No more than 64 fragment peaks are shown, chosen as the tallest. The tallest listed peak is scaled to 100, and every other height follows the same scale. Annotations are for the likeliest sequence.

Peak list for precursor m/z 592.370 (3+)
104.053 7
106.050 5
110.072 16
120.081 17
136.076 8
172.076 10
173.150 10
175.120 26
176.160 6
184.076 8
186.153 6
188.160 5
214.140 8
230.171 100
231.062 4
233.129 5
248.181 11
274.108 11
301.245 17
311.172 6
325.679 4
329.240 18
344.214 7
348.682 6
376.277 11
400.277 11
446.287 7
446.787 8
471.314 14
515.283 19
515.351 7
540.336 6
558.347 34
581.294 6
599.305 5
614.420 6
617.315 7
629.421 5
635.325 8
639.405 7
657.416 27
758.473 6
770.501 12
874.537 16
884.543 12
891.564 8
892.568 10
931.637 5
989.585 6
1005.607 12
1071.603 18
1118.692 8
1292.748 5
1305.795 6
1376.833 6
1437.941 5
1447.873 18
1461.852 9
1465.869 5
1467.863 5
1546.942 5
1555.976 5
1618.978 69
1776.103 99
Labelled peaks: y1 (175.120) | y5 (891.564) | y5^2 (446.287) | y6 (1005.607) | y7 (1118.692) | b1 (329.240) | b2 (400.277) | b3 (471.314) | b4 (558.347) | b5 (657.416) | b6 (770.501) | b7 (884.543) | y2-17 (515.351) | y3-17 (614.420) | y5-17 (874.537) | b4-18 (540.336) | b5-18 (639.405) | a1 (301.245) | a5 (629.421) | imm(Y) (136.076) | tag ion (230.171) | y5^2 M+1 (446.787)
Shortlist:
1. (tmt)-VAASVLNPYVK(tmt)R (99%)
Modifications: a TMT 6/10/11-plex tag on the N-terminus and a TMT 6/10/11-plex tag on K11
Chemical formula: C76[13C]8H141N19[15N]2O20
Explained intensity: 43%
Bond coverage: 8 of 11
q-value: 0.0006
Protein match: ATP synthase peripheral stalk subunit OSCP, mitochondrial (ATP5PO, P48047)
Position in protein: 74-85
Taxon: Homo sapiens
Measured neutral mass: 1774.088 Da
Order taken from the database: P8-K11

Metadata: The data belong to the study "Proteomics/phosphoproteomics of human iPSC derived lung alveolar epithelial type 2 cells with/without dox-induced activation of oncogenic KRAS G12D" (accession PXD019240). Taxon: Homo sapiens. Sample details: strain: iPSC line with NKX2-1 GFP and SFTPC tdTomato reporters; material: iPSC-derived alveolar epithelial type 2 cells; genotype: doxycycline-inducible KRAS G12D in AAVS1; extract: whole proteome; tmt mix: doxycycline vs vehicle. The sample was digested using trypsin. Instrument for these spectra: Q Exactive HF-X. Note that fragments of known charge are reported as if singly charged.